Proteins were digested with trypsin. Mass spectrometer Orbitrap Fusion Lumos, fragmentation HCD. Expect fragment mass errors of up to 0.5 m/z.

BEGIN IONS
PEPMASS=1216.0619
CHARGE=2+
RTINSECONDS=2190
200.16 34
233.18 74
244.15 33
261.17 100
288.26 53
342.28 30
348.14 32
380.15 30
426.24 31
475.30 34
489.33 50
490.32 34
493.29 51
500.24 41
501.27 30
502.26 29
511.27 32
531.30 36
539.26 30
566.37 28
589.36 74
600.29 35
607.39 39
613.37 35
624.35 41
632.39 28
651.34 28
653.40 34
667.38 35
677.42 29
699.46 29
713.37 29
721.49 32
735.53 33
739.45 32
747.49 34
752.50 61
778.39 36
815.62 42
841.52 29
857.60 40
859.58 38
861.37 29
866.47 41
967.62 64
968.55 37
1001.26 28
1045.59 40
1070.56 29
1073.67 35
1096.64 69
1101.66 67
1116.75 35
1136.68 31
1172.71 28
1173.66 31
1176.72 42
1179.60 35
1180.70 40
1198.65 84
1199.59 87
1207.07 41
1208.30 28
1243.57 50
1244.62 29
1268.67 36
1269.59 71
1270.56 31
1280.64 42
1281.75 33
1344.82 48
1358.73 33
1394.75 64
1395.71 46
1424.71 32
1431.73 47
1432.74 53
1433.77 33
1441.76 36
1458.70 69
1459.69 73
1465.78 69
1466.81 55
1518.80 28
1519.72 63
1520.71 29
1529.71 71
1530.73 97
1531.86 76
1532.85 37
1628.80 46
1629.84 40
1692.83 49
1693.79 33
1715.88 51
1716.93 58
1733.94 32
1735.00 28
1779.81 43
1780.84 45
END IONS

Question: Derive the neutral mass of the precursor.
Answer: From (m/z − 1.00728) × 2 we get 2430.109 Da.

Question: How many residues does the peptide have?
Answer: Residue count: 20.

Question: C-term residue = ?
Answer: K, lysine.

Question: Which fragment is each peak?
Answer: 475.30 (y4) | 589.36 (y5 +N) | 752.50 (y6 +Y) | 866.47 (y7 +N) | 967.62 (y8 +T) | 1096.64 (y9 +E) | 1243.57 (y10 +M(+15.99)) | 1344.82 (y11 +T) | 1458.70 (y12 +N) | 1529.71 (y13 +A) | 1692.83 (y14 +Y) | 1779.81 (y15 +S) | 261.17 (b2 +FL) | 489.33 (b4 +LD) | 739.45 (b6 +YS) | 1070.56 (b9-NH3) | 233.18 (a2) | 1207.07 (parent-H2O++) | 968.55 (y8 iso1) | 1244.62 (y10 iso1) | 1459.69 (y12 iso1) | 1693.79 (y14 iso1) | 1780.84 (y15 iso1)

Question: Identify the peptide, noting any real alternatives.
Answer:
1. FLLDYSYANTM(+15.99)ETNYNNTLK (almost certain)

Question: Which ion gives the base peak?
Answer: Ion: b2. m/z: 261.17. Corresponds to the first 2 residues (FL), charge 1+.